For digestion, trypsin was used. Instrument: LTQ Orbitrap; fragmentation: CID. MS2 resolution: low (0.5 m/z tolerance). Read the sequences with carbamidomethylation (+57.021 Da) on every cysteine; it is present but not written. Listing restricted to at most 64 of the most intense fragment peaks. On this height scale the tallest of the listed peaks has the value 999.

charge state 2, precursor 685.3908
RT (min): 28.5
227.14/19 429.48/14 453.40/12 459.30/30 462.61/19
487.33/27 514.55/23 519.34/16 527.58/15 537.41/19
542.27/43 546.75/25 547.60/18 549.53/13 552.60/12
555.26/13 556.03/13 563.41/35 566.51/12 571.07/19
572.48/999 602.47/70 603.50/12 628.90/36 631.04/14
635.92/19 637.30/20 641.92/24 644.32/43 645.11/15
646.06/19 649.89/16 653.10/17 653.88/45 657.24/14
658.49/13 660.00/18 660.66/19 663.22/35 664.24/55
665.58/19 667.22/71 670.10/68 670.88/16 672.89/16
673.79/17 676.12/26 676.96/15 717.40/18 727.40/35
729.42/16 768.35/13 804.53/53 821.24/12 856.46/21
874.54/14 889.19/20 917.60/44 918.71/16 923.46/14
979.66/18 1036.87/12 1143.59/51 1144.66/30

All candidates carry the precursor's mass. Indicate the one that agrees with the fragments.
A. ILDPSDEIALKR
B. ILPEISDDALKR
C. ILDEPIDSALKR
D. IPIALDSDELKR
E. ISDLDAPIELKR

The answer is ILPEISDDALKR, option B. A count of matched b and y ions gives 7 for A, 14 for B, 6 for C, 2 for D and 4 for E.

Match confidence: 99%
Marked peaks: [(459.30, "y8^2"), (487.33, "y4"), (563.41, "y10-18^2"), (572.48, "y10^2"), (602.47, "y5"), (603.50, "y5 13C"), (628.90, "y11^2"), (804.53, "y7"), (917.60, "y8"), (918.71, "y8 13C"), (1143.59, "y10"), (1144.66, "y10 13C")]